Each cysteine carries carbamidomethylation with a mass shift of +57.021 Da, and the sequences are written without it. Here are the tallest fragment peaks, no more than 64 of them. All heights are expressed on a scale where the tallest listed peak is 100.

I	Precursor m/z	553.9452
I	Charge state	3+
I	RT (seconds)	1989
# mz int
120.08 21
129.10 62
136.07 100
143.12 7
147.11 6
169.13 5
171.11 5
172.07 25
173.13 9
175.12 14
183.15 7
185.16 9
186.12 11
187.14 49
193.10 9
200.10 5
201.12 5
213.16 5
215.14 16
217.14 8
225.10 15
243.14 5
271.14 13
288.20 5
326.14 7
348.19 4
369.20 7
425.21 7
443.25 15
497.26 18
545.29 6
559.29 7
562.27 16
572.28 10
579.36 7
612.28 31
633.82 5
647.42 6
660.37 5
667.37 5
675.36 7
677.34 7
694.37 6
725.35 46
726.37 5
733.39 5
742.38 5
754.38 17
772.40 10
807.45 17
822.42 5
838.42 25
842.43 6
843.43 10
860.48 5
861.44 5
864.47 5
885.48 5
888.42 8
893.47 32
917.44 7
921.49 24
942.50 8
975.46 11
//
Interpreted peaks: 120.08: imm(F) | 136.07: imm(Y) | 175.12: y1 | 225.10: b2 | 326.14: b3 | 348.19: int. TVF | 369.20: y3 | 425.21: b4 | 497.26: y4 | 572.28: b5 | 612.28: y5 | 754.38: b7-18 | 772.40: b7 | 888.42: y7 | 917.44: b8-18 | 975.46: y8
Peptide call: SHTVFISYIDQGHR, confident, 99%
Mods: none; Chemical formula: C74H110N22O22; Calculated monoisotopic mass: 1658.8165 Da; Precursor error: -1.6 ppm; Share of listed intensity explained: 34%; Bond coverage: 10 of 13; Source protein: Uncharacterized protein mtre-1 (mtre-1, Q09347); Protein positions: 82-95; Organism: Caenorhabditis elegans; Residues whose order the peaks leave open: S1-H2, Y8-I9, G12-H13

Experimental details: The sample was taken from Caenorhabditis elegans. Sample conditions: material: embryos; treatment: heat stress (26 °C); extract: GFP-Trap immunoprecipitation. Proteins were digested with trypsin. Measured on Orbitrap Exploris 480 (HCD).